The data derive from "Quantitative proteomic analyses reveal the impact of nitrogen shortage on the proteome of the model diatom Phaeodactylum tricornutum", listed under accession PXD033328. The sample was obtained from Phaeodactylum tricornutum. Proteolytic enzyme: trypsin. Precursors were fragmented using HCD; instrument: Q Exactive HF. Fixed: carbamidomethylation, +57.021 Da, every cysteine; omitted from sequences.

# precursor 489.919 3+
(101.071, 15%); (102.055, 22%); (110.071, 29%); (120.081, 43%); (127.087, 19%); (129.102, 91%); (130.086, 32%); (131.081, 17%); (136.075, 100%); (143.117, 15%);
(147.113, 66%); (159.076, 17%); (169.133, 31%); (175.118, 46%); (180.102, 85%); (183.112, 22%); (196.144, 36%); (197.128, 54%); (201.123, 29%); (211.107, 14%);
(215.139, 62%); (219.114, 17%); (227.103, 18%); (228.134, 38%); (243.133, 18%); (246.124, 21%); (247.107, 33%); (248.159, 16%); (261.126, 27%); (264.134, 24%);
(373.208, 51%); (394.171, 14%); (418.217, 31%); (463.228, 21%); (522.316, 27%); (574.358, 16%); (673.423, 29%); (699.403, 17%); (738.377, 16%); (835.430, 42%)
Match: ELVQYPVEHPEK - very likely
Elemental formula: C67H102N16O21
Monoisotopic mass: 1466.7405 Da
From protein: Cell division cycle protein 48 (hCdc48, B5Y3R0)
Neutral mass: 1466.735 Da
Order not shown by the fragments: E1-L2, V3-Y5, V7-H9, P10-E11
Peak assignments:
101.071,immonium Q
102.055,a1
110.071,immonium H
129.102,y1-H2O
130.086,y1-NH3
136.075,immonium Y
147.113,y1
215.139,a2
243.133,b2
373.208,y3
418.217,y7++
463.228,PVEH internal
738.377,y6
835.430,y7